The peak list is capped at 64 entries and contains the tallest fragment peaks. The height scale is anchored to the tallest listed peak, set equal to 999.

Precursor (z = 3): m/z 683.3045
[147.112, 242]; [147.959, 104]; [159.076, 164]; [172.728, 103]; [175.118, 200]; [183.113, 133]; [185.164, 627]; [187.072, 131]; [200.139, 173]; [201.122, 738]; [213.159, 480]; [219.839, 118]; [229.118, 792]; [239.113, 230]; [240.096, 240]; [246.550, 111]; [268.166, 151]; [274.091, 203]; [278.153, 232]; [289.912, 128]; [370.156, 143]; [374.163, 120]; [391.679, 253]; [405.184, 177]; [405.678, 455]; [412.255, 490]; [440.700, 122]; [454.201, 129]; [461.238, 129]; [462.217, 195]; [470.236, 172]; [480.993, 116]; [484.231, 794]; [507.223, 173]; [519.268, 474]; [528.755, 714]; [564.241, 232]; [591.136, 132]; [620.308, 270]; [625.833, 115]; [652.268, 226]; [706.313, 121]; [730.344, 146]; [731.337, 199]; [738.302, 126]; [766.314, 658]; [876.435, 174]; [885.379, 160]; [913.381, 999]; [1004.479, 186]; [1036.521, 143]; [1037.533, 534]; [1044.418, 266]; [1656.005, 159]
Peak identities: {"147.11": "y1 +K", "278.15": "y2 +M", "507.22": "y4 +ND", "620.31": "y5 +L", "876.44": "y7 +QQ", "1004.48": "y8 +Q", "187.07": "b2 +DA", "652.27": "b6", "766.31": "b7 +N", "913.38": "b8 +F", "1044.42": "b9 +M", "730.34": "y6-H2O", "731.34": "y6-NH3", "159.08": "a2"}
Peptide: DAQEHANFMQQQLNDMK (secure, 99%)
Modifications: none | Chemical formula: C84H130N26O30S2 | Calculated monoisotopic mass: 2046.8888 Da | Precursor error: +1.4 ppm | Cleavages seen: 10 of 16 | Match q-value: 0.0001

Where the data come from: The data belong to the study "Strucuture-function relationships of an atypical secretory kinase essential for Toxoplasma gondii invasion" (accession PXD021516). The sample was sourced from Toxoplasma gondii GT1. Proteins were proteolysed with trypsin. The experiment used Q Exactive Plus as its mass spectrometer.